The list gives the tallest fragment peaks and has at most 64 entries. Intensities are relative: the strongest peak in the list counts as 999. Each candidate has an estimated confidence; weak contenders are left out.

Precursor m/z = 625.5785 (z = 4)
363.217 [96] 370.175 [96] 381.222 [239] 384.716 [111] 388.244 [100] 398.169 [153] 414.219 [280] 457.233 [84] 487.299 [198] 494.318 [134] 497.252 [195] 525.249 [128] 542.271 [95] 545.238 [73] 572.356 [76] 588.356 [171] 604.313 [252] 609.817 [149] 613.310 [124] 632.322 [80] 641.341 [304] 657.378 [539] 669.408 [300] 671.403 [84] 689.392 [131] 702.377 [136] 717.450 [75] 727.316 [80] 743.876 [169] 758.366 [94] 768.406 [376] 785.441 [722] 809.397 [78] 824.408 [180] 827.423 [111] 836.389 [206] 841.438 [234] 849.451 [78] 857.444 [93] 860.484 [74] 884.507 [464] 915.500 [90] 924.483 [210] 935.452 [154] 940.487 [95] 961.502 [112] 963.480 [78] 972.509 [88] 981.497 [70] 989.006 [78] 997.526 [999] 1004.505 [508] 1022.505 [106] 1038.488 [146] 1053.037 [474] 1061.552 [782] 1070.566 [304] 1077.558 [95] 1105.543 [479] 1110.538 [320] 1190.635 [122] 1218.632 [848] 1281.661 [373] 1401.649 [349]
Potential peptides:
1) ITYQFYRVFPNGEVQYLHPK, 99%
Monoisotopic mass: 2498.2747 Da
Mass error: +4.1 ppm
Matched intensity: 55%
Observed mass: 2498.285 Da
Order not shown by the fragments: I1-Y3, F5-R7, V8-F9, P10-N11, H18-K20
Ion assignments:
363.217 [96][y3-H2O] 370.175 [96][unassigned] 381.222 [239][y3] 384.716 [111][unassigned] 388.244 [100][unassigned] 398.169 [153][internal PNGE] 414.219 [280][internal YLH] 457.233 [84][unassigned] 487.299 [198][unassigned] 494.318 [134][y4] 497.252 [195][unassigned] 525.249 [128][unassigned] 542.271 [95][internal QYLH] 545.238 [73][unassigned] 572.356 [76][unassigned] 588.356 [171][unassigned] 604.313 [252][unassigned] 609.817 [149][b9 2+] 613.310 [124][unassigned] 632.322 [80][y11-H2O 2+] 641.341 [304][y11 2+] 657.378 [539][y5] 669.408 [300][unassigned] 671.403 [84][unassigned] 689.392 [131][unassigned] 702.377 [136][unassigned] 717.450 [75][unassigned] 727.316 [80][unassigned] 743.876 [169][b12 2+] 758.366 [94][unassigned] 768.406 [376][y6-NH3] 785.441 [722][y6] 809.397 [78][unassigned] 824.408 [180][unassigned] 827.423 [111][unassigned] 836.389 [206][unassigned] 841.438 [234][unassigned] 849.451 [78][unassigned] 857.444 [93][unassigned] 860.484 [74][unassigned] 884.507 [464][y7] 915.500 [90][unassigned] 924.483 [210][unassigned] 935.452 [154][unassigned] 940.487 [95][unassigned] 961.502 [112][unassigned] 963.480 [78][unassigned] 972.509 [88][b7] 981.497 [70][unassigned] 989.006 [78][y16-NH3 2+] 997.526 [999][y16 2+] 1004.505 [508][unassigned] 1022.505 [106][unassigned] 1038.488 [146][unassigned] 1053.037 [474][y17-NH3 2+] 1061.552 [782][y17 2+] 1070.566 [304][y9] 1077.558 [95][unassigned] 1105.543 [479][unassigned] 1110.538 [320][unassigned] 1190.635 [122][a9] 1218.632 [848][b9] 1281.661 [373][y11] 1401.649 [349][unassigned]

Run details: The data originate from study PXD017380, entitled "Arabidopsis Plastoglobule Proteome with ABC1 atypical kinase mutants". The sample was obtained from Arabidopsis thaliana. The enzyme used for digestion was trypsin. Instrument | Q Exactive.